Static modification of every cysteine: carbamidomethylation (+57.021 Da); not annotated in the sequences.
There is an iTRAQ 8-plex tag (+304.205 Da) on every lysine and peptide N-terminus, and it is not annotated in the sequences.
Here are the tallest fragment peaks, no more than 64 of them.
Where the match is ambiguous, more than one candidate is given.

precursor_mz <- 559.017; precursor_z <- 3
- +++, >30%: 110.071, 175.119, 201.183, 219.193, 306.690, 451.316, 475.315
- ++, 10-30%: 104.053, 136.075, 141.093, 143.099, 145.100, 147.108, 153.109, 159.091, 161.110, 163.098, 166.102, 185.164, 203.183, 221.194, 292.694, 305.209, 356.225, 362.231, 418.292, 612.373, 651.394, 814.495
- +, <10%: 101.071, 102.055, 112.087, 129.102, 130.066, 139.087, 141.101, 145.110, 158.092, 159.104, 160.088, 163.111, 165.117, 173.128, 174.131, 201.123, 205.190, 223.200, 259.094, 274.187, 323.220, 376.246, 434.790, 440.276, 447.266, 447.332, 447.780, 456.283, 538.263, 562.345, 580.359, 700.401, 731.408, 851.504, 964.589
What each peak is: 451.316 -> y1; 580.359 -> y2; 651.394 -> y3; 851.504 -> y5; 964.589 -> y6; 362.231 -> b1; 475.315 -> b2; 612.373 -> b3; 306.690 -> b3(2+); 356.225 -> b4(2+); 456.283 -> b6(2+); 562.345 -> y2-H2O; 102.055 -> E immonium; 110.071 -> H immonium; 305.209 -> whole tag
Best candidate: GLHVISLAEK (prob. 0.99)
Modifications: only the fixed ones
Chemical formula: C62[13C]14H131N19[15N]2O20
Calculated monoisotopic mass: 1674.0290 Da
Share of listed intensity explained: 40%
Backbone bonds with an ion: 9 of 9
Neutral mass: 1674.029 Da

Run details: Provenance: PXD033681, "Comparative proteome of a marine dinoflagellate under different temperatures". Sample from Prorocentrum donghaiense. The sample: material: cells; medium: K medium in filtered seawater (30 psu); itraq mix: 19, 22, 25 and 28 °C, two biological replicates each. Proteolysis: trypsin. Setup: Q Exactive, HCD.